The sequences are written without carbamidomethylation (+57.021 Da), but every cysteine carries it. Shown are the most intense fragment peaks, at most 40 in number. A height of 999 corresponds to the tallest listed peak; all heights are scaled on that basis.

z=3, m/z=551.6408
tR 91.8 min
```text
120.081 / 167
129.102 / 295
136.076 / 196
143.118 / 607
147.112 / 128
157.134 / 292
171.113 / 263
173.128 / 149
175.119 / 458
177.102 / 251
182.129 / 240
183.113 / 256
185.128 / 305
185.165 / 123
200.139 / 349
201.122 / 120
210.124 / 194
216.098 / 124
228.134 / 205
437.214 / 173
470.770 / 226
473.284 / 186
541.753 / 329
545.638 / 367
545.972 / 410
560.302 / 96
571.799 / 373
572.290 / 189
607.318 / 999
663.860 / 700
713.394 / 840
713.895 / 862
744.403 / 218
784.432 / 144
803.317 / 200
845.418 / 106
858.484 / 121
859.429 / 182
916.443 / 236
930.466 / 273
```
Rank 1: QVVIASDRPPSQISR
Certainty: very strong, 99%
Formula: C70H121N23O23
Calculated mass: 1651.9006 Da
Matched intensity: 47%
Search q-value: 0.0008
Neutral mass: 1651.901 Da
Residues the ladder does not order: Q1-V2, S6-D7, P9-S14
Matched peaks: y1+ = 175.119, y7+ = 784.432, y8++ = 470.770, y10++ = 571.799, y11++ = 607.318, y12++ = 663.860, b2+ = 228.134, b2-H2O+ = 210.124, a2+ = 200.139, prec-H2O+++ = 545.638, internal IA-CO = 157.134, internal IS-CO = 173.128, internal IS-H2O = 183.113, internal IA = 185.128, internal IS = 201.122, internal SQ = 216.098, prec-H2O+++ isotope = 545.972

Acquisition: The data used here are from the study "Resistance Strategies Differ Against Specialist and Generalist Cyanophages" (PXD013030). Sample conditions: organism: Synechococcus; treatment: cyanophage infection. Peptides were produced with trypsin as the protease. Instrument: Q Exactive; fragmentation: HCD.